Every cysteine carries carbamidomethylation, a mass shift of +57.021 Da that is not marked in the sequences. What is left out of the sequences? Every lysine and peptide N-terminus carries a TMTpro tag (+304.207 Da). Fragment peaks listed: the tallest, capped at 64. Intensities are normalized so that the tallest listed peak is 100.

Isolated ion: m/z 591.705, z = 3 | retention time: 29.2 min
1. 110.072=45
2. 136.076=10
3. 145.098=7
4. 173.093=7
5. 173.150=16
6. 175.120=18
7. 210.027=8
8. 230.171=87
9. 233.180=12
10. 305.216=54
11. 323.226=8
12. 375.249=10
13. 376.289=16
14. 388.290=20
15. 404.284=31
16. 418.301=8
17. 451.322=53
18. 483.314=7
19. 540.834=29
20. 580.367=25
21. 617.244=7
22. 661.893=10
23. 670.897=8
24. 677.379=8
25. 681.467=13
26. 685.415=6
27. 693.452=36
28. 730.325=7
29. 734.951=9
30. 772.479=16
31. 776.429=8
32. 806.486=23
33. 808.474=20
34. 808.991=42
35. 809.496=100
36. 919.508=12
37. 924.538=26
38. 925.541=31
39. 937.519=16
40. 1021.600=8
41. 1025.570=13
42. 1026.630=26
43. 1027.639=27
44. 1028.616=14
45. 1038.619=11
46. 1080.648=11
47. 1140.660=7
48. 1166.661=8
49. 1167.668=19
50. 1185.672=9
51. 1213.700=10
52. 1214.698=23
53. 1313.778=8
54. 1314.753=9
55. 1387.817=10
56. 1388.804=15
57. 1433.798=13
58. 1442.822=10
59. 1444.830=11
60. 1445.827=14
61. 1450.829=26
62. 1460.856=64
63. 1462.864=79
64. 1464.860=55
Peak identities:
mz,ion
451.322,y1
580.367,y2
693.452,y3
808.474,y4
937.519,y5
685.415,y6²⁺
404.284,b1
483.314,b3²⁺
1080.648,b4
540.834,b4²⁺
661.893,b6²⁺
919.508,y5-H2O
376.289,a1
305.216,tag ion
Ranking:
1. VKEDLEK | secure, 99%
Calculated monoisotopic mass: 1772.0865 Da
Cleavages seen: 6 of 6
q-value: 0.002
Precursor neutral mass: 1772.093 Da

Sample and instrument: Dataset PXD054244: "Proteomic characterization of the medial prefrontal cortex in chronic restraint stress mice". Material from Mus musculus was analysed. Recorded for this sample: material: medial prefrontal cortex. Protease used: trypsin. Mass spectrometer used: Orbitrap Fusion Lumos.